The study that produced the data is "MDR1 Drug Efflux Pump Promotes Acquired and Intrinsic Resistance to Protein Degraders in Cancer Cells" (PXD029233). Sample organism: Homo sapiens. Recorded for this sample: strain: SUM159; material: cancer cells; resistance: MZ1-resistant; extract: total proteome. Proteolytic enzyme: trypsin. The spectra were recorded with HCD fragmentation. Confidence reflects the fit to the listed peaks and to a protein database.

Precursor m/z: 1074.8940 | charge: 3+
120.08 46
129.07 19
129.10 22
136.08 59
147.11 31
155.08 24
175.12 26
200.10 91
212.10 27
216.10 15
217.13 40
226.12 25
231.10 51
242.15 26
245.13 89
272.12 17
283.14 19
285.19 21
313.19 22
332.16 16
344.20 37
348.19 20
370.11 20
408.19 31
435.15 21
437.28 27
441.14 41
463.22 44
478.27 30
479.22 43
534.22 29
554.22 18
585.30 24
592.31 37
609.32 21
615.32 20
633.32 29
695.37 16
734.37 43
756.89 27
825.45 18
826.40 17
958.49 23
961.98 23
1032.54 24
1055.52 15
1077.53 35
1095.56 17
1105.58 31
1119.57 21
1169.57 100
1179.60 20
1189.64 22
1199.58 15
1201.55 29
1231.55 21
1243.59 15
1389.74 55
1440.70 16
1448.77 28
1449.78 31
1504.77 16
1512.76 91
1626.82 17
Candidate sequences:
- GAALSQTTEFLPFYALPFVPNPM[Oxidation]VHPSFK - 0.90
Calculated monoisotopic mass: 3221.6260 Da; Error: +10.6 ppm; Cleavages seen: 10 of 28; Taxon: Homo sapiens; Precursor neutral mass: 3221.660 Da; Stretches of unproven order: G1-A2, S5-L11, P12-L16, P17-V19, P20-N21, P22-V24, P26-F28
Peaks accounted for: imm. F = 120.08, b2 = 129.07, y1-H2O = 129.10, imm. Y = 136.08, y1 = 147.11, b3 = 200.10, a4 = 285.19, b4 = 313.19, int(PFV) = 344.20, int(YAL) = 348.19, int(PFY) = 408.19, y4 = 478.27, int(PFYAL) = 592.31, y5 = 615.32, y13++ = 756.89, y8 = 958.49, y10-CH4SO = 1105.58, b11 = 1119.57, y10 = 1169.57, y13-CH4SO = 1448.77, y13-CH4SO 13C = 1449.78, y13 = 1512.76